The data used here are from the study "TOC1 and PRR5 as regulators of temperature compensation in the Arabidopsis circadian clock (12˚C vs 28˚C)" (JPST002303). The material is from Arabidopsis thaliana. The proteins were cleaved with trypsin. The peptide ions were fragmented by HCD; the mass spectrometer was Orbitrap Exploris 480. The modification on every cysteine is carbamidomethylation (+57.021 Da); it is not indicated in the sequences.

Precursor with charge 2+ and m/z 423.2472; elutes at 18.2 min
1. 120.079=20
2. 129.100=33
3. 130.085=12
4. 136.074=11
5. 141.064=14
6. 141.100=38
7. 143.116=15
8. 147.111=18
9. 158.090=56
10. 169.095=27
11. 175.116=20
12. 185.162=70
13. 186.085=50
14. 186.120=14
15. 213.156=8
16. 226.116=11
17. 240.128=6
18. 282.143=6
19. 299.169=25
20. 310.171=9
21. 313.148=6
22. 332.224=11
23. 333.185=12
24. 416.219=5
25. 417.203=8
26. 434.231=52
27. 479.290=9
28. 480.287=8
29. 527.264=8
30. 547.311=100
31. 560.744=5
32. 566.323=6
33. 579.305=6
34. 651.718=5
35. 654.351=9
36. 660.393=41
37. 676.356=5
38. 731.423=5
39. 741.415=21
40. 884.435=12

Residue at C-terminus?
Arginine, written R.

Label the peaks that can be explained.
175.116 [y1]; 333.185 [y3]; 434.231 [y4]; 547.311 [y5]; 660.393 [y6]; 731.423 [y7]; 186.085 [b2]; 299.169 [b3]; 416.219 [y4-H2O]; 417.203 [y4-NH3]; 282.143 [b3-NH3]; 566.323 [b6-H2O]; 654.351 [b7-NH3]; 158.090 [a2]

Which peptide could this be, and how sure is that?
NAILTASR
ID confidence: confident, 99%

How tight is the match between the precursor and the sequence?
Theoretical m/z = 423.2456, thus error = +3.8 ppm.